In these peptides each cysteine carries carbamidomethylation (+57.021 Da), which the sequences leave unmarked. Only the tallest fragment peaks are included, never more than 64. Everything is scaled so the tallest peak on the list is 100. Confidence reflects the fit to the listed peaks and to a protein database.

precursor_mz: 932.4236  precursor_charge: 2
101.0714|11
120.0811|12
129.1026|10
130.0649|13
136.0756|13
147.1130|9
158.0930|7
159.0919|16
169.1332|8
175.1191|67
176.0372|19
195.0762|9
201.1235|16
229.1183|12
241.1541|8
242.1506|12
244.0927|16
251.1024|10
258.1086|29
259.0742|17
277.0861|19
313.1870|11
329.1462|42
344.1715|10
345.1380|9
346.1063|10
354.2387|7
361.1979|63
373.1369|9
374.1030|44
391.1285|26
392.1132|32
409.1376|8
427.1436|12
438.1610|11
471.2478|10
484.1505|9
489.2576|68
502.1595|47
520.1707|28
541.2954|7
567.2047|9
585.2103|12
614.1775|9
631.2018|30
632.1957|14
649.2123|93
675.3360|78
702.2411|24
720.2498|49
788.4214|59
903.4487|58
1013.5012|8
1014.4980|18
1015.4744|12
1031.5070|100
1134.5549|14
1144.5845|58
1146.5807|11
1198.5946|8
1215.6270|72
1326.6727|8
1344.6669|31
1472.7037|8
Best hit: (fo)-M(ox)TDQEAIQDLWQWR
Reliability: leaning, 75%
Runners-up: M(ox)T(fo)DQEAIQDLWQWR (doubtful, 10%)
Protein match: Nucleophosmin (NPM1, P06748); Position in protein: 278-291; Taxon: Homo sapiens; Observed mass: 1862.833 Da
Fragment assignments (best match): 101.0714 Imm-Q | 158.0930 y1-NH3 | 159.0919 Imm-W | 175.1191 y1 | 176.0372 b1 | 201.1235 internal-DL-CO | 229.1183 internal-DL | 242.1506 internal-IQ | 244.0927 internal-DQ | 258.1086 internal-QE | 259.0742 b2-H2O | 277.0861 b2 | 313.1870 internal-AIQ | 329.1462 internal-QEA | 344.1715 y2-NH3 | 345.1380 internal-TDQ | 361.1979 y2 | 373.1369 internal-DQE | 374.1030 b3-H2O | 392.1132 b3 | 471.2478 y3-H2O | 489.2576 y3 | 502.1595 b4-H2O | 520.1707 b4 | 631.2018 b5-H2O | 649.2123 b5 | 675.3360 y4 | 702.2411 b6-H2O | 720.2498 b6 | 788.4214 y5 | 903.4487 y6 | 1013.5012 y7-H2O | 1031.5070 y7 | 1144.5845 y8 | 1198.5946 y9-NH3 | 1215.6270 y9 | 1326.6727 y10-H2O | 1344.6669 y10

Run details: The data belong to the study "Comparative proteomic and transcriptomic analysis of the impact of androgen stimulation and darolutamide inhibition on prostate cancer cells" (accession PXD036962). The sample material stems from Homo sapiens. Cleavage enzyme: trypsin. Instrument = Q Exactive Plus; fragmentation = HCD.